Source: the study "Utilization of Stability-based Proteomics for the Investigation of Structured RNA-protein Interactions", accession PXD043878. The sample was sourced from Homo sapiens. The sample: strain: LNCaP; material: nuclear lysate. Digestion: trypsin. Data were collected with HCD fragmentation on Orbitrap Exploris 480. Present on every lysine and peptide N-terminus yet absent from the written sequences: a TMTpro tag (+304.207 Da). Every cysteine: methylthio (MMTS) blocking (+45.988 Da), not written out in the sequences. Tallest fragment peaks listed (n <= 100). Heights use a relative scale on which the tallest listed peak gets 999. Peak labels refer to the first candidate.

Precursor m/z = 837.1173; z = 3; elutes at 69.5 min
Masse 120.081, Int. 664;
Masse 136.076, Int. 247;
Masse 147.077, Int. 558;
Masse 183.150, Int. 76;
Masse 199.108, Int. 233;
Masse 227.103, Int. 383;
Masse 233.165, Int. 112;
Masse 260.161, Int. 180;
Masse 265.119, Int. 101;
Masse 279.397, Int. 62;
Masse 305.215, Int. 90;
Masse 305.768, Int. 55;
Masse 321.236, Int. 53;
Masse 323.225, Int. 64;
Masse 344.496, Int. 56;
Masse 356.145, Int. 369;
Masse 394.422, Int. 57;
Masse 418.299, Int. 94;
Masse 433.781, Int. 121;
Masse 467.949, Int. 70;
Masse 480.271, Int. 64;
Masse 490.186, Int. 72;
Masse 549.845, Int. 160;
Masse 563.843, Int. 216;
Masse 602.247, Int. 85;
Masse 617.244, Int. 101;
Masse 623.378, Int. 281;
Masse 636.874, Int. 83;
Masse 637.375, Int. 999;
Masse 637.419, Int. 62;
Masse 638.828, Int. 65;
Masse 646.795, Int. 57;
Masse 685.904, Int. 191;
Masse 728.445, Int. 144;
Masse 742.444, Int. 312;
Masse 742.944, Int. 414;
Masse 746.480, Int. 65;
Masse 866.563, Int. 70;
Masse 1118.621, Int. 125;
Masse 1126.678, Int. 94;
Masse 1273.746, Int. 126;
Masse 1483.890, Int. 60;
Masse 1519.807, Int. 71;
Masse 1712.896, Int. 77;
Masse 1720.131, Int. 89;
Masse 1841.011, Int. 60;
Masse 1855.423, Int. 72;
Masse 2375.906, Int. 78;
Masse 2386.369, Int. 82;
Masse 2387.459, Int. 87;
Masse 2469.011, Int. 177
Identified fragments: 147.08 (y1+), 260.16 (y2+), 866.56 (b2+), 433.78 (b2++), 1126.68 (b4+), 563.84 (b4++), 1273.75 (b5+), 637.38 (b5++), 685.90 (b6++), 1483.89 (b7+), 742.44 (b7++), 199.11 (internal PE-CO), 227.10 (internal PE), 265.12 (internal YT), 356.15 (internal PEE), 120.08 (imm(F)), 136.08 (imm(Y)), 305.22 (whole tag), 742.94 (b7++ 13C)
Best hit: EKPYFPIPEEYTFIQ
Probability correct: 99%
Elemental formula: C109[13C]14H179N19[15N]4O32
Theoretical neutral mass: 2508.3438 Da
Explained intensity: 66%
Backbone bonds with an ion: 7 of 14
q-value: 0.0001
Protein: Heterogeneous nuclear ribonucleoprotein U (HNRNPU, Q00839)
Protein positions: 463-477
Measured neutral mass: 2508.330 Da
Specificity: one end was not made by the enzyme
Order not fixed by the main ion series: E1-K2, P3-Y4, P8-F13